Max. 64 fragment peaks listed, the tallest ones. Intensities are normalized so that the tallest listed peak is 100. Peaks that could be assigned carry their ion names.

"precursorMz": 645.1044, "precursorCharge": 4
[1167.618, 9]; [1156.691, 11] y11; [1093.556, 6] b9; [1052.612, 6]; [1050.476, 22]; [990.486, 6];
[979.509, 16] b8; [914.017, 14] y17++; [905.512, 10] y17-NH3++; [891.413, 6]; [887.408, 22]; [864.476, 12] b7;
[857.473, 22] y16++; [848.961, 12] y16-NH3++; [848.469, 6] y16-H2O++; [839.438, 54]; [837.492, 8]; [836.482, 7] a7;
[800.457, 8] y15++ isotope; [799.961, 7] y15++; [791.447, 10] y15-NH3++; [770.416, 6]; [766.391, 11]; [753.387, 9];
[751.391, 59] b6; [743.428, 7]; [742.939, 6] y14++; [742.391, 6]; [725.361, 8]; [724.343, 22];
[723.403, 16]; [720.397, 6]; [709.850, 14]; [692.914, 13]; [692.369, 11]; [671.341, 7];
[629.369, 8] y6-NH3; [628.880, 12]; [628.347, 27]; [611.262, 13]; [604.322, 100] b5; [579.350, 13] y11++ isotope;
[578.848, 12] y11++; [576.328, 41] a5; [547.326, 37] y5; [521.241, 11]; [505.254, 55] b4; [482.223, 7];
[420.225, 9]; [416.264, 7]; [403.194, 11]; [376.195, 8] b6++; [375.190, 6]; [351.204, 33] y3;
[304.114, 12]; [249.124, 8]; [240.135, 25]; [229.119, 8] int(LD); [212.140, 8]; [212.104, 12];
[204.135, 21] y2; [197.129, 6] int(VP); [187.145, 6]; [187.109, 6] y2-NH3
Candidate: RSFNVFLDNTQVGSRPIVPVFGK, 0.99
Formula: C118H185N33O32; Calculated mass: 2576.3863 Da; Mass error: +0.8 ppm; Share of listed intensity explained: 56%; Bond coverage: 10 of 22; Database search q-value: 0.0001; Measured neutral mass: 2576.388 Da; Order taken from the database: R1-N4, T10-V12, G13-V18, P19-V20, G22-K23

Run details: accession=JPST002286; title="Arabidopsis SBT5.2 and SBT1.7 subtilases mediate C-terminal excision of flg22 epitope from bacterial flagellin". Experimental condition: organism: Arabidopsis thaliana; strain: Columbia; material: submerged culture medium; genotype: wild type; medium: B5 liquid medium with 1% sucrose; extract: Lys-C/trypsin digest. Protease: trypsin. Measured on Q Exactive (HCD).